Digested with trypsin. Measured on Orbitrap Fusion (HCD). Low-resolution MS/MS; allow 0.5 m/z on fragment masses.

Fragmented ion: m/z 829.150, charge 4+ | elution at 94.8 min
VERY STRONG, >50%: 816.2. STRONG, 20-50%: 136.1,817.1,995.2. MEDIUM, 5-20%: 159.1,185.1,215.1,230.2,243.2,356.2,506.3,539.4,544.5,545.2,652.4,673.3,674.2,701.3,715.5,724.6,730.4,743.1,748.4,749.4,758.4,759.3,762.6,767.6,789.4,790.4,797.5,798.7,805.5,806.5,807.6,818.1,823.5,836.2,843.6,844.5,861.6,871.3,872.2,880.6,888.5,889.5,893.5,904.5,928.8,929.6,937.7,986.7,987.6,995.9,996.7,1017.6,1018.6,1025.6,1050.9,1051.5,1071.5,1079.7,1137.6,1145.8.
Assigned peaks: Imm-Y = 136.1, Imm-W = 159.1, a2 = 215.1, b2 = 243.2, b3 = 356.2, y4 = 539.4, y14³⁺ = 544.5, y5 = 652.4, y11²⁺ = 673.3, b6-H2O = 730.4, b6 = 748.4, y13²⁺ = 767.6, y6 = 789.4, y6 iso1 = 790.4, y14²⁺ = 816.2, b7-H2O = 843.6, b7 = 861.6, y15²⁺ = 880.6, y7 = 888.5, y7 iso1 = 889.5, y16²⁺ = 937.7, y17²⁺ = 995.2, y8 = 1017.6, y19²⁺ = 1145.8
Suggested sequence: EILYNDIYN(+0.98)WDNEPSTNTLEVHIHNLR
Estimated confidence: 40%
Alternative assignments: EILYNDIYNWDN(+0.98)EPSTNTLEVHIHNLR [25%]; EILYNDIYNWDNEPSTN(+0.98)TLEVHIHNLR [15%]; EILYNDIYNWDNEPSTNTLEVHIHNLR at M+1 [10%]